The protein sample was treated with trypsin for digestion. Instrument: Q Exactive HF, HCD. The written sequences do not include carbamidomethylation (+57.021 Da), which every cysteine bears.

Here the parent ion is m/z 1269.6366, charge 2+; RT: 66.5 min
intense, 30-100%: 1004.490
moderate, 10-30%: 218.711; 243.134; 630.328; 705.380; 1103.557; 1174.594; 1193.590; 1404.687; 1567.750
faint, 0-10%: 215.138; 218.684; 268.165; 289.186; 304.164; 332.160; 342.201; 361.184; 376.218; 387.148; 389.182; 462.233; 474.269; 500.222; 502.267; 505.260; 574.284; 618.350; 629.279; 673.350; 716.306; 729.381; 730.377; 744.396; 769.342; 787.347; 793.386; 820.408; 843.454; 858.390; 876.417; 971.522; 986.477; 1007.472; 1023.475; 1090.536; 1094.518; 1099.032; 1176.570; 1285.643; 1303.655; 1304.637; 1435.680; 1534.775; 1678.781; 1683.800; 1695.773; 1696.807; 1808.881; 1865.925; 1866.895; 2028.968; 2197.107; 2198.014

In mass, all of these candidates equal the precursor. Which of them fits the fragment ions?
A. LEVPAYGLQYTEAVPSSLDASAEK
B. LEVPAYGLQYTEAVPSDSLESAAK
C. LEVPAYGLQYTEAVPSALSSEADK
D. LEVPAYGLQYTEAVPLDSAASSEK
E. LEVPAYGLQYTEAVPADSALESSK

Answer B: LEVPAYGLQYTEAVPSDSLESAAK. Counting the matched b and y ions gives 21 for A, 25 for B, 20 for C, 19 for D and 19 for E.

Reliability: confident, 99%
Fragment ions:
215.138 → a2
243.134 → b2
268.165 → internal-VPA
289.186 → y3
332.160 → internal-PAY
342.201 → b3
376.218 → y4
387.148 → internal-PSDS
389.182 → internal-PAYG
462.233 → internal-YGLQ
502.267 → internal-PAYGL
505.260 → y5
618.350 → y6
629.279 → internal-PSDSLE
630.328 → internal-PAYGLQ
673.350 → b6
705.380 → y7
730.377 → b7
820.408 → y8
843.454 → b8
971.522 → b9
986.477 → y10-H2O
1004.490 → y10
1090.536 → y21-NH3^2
1099.032 → y21^2
1103.557 → y11
1174.594 → y12
1285.643 → y13-H2O
1303.655 → y13
1404.687 → y14
1534.775 → b14
1567.750 → y15
1678.781 → y16-NH3
1695.773 → y16
1808.881 → y17
1865.925 → y18
2028.968 → y19
2197.107 → y21